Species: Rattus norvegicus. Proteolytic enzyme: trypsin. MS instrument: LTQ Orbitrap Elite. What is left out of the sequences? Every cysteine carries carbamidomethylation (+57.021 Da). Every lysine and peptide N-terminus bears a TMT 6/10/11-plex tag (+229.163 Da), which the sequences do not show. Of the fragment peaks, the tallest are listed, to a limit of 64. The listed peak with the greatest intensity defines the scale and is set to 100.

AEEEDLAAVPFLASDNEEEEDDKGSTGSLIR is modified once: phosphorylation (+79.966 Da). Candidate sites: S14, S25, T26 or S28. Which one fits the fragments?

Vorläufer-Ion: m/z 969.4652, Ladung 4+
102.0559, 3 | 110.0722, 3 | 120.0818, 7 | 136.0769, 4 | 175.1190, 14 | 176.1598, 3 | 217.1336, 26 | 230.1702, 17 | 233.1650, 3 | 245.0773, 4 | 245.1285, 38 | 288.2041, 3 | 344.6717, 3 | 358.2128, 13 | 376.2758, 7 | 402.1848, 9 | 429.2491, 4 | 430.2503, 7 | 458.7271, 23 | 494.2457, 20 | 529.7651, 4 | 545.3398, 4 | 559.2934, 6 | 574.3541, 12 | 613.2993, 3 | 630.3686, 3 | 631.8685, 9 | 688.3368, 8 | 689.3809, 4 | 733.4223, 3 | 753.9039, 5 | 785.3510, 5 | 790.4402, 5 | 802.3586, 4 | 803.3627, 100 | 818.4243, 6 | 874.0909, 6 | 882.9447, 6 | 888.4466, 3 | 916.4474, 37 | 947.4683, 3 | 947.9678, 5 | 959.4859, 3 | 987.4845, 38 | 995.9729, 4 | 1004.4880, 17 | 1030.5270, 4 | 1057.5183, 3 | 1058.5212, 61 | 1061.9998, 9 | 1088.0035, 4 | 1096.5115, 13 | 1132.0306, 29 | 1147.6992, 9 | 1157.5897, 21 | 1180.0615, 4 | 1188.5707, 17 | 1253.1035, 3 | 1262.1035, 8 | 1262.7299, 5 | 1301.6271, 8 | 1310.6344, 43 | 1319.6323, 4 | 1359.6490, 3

Site assignment: S14 (AEEEDLAAVPFLAS(ph)DNEEEEDDKGSTGSLIR). Take y9(2+) at 574.3541, y10(2+) at 631.8685 and y16(2+) at 1004.4880: this evidence fits S14 and not S25. S14 accounts for y9(2+) at 574.3541, y10(2+) at 631.8685 and y16(2+) at 1004.4880, which T26 cannot do. S14 fits y9(2+) at 574.3541, y10(2+) at 631.8685 and y16(2+) at 1004.4880; the alternative, S28, fails to.

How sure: almost certain, 99%
Matched peaks:
immonium E 102.0559
immonium F 120.0818
y1 175.1190
int(PF-CO) 217.1336
whole tag 230.1702
int(ED) 245.0773
int(PF) 245.1285
y2 288.2041
y7-H2O(2+) 358.2128
int(PFLA) 429.2491
b2 430.2503
y5 545.3398
b3 559.2934
y9(2+) 574.3541
y10(2+) 631.8685
b4 688.3368
y11(2+) 689.3809
y7 733.4223
y12(2+) 753.9039
b5-H2O 785.3510
y8 790.4402
b5 803.3627
y13(2+) 818.4243
y14(2+) 882.9447
a6 888.4466
b6 916.4474
y15(2+) 947.4683
y15(2+) M+1 947.9678
a7 959.4859
b7 987.4845
y16-NH3(2+) 995.9729
y16(2+) 1004.4880
a8 1030.5270
b8 1058.5212
y17(2+) 1061.9998
y18-H3PO4(2+) 1096.5115
y19-H3PO4(2+) 1132.0306
y9 1147.6992
b9 1157.5897
y20-H3PO4(2+) 1188.5707
y21-H3PO4(2+) 1262.1035
y10 1262.7299
y22-H3PO4(2+) 1310.6344